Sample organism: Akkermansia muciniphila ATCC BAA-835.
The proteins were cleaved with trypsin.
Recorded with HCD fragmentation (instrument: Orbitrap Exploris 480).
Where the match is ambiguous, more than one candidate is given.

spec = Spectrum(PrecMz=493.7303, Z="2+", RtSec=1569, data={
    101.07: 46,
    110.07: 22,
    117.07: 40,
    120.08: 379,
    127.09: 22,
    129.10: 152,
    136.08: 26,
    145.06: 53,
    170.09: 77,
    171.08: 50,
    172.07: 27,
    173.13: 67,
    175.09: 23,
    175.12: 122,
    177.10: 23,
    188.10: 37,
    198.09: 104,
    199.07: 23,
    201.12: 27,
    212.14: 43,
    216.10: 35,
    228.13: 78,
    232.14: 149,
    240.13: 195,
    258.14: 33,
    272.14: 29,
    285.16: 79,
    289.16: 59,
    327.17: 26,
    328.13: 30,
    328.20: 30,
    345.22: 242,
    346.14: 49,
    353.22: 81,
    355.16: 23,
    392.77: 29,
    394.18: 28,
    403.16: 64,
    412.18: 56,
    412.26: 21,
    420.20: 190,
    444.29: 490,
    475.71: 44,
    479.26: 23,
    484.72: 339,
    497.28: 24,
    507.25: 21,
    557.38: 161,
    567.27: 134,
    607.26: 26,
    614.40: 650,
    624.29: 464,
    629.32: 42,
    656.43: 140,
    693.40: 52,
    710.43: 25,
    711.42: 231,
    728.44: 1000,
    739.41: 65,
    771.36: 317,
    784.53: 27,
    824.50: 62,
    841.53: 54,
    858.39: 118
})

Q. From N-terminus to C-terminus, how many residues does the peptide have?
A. The peptide is 8 residues long.

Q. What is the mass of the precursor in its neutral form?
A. It is 985.446 Da, since (m/z − 1.00728) × 2 gives that value.

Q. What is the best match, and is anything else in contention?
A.
#1 QSFGFMNR (0.99)

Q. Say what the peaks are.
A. 175.12 y1 | 289.16 y2 | 420.20 y3 | 567.27 y4 | 624.29 y5 | 771.36 y6 | 858.39 y7 | 216.10 b2 | 272.14 y2-NH3 | 607.26 y5-NH3 | 198.09 b2-H2O | 199.07 b2-NH3 | 346.14 b3-NH3 | 403.16 b4-NH3 | 101.07 a1 | 188.10 a2 | 484.72 precursor-H2O 2+ | 120.08 F immonium
Probable second peptide in the scan: GSINGLVLGR, 2+, precursor 493.29. Ions: 145.06 b2 | 232.14 y2 | 258.14 b3 | 345.22 y3 | 444.29 y4 | 557.38 y5 | 614.40 y6 | 728.44 y7 | 841.53 y8